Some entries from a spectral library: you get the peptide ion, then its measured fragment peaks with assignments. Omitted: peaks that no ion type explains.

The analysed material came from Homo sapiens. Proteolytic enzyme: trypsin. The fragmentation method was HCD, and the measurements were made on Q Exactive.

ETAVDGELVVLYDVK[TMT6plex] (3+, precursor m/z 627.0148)
136.076	43	immonium Y
185.165	10	internal LV-CO
187.071	6	internal GE
213.087	16	b_2-H2O+
213.160	8	internal LV
230.170	43	whole tag
243.134	5	internal EL
251.103	6	internal YD-CO
279.098	9	internal YD
284.124	11	b_3-H2O+
300.156	10	internal GEL
302.099	19	internal DGE
302.135	6	b_3+
376.276	100	y_1+
383.191	14	b_4-H2O+
399.223	4	internal GELV
401.167	4	internal VDGE
401.204	4	b_4+
415.183	15	internal DGEL
475.345	90	y_2+
498.220	8	b_5-H2O+
555.240	8	b_6-H2O+
590.372	68	y_3+
684.285	16	b_7-H2O+
702.293	11	b_7+
753.435	59	y_4+
797.368	12	b_8-H2O+
815.379	15	b_8+
866.520	21	y_5+
914.449	6	b_9+
965.588	10	y_6+
Certainty: 99%

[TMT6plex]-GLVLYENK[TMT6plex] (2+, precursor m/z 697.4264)
136.076	7	immonium Y
230.170	100	whole tag
259.197	3	a_1+
287.191	34	b_1+
372.281	30	a_2+
376.276	34	y_1+
400.275	58	b_2+
471.349	20	a_3+
490.319	26	y_2+
499.344	65	b_3+
584.433	7	a_4+
601.349	2	y_3-H2O+
612.428	43	b_4+
619.362	23	y_3+
747.496	8	a_5+
775.490	17	b_5+
782.424	30	y_4+
876.539	3	a_6+
895.506	24	y_5+
904.533	18	b_6+
994.577	15	y_6+
1018.576	3	b_7+
1107.653	3	y_7+
Certainty: 99%

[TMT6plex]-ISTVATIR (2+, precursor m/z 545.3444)
157.108	3	y_1-H2O+
158.092	18	y_1-NH3+
173.092	2	internal AT
175.119	87	y_1+
187.144	10	internal TI-CO
215.139	7	internal TI
230.170	100	whole tag
271.176	18	y_2-NH3+
272.161	3	internal TVA
288.203	11	y_2+
315.260	27	a_1+
343.254	29	b_1+
372.224	10	y_3-NH3+
389.249	3	y_3+
412.275	3	b_2-H2O+
430.287	14	b_2+
443.264	2	y_4-NH3+
460.288	9	y_4+
503.339	6	a_3+
513.324	9	b_3-H2O+
531.334	47	b_3+
536.339	8	p-H2O++
559.356	7	y_5+
602.407	11	a_4+
612.392	8	b_4-H2O+
630.403	56	b_4+
660.405	12	y_6+
701.439	64	b_5+
729.425	3	y_7-H2O+
747.435	42	y_7+
774.492	8	a_6+
784.476	24	b_6-H2O+
802.488	33	b_6+
Certainty: 99%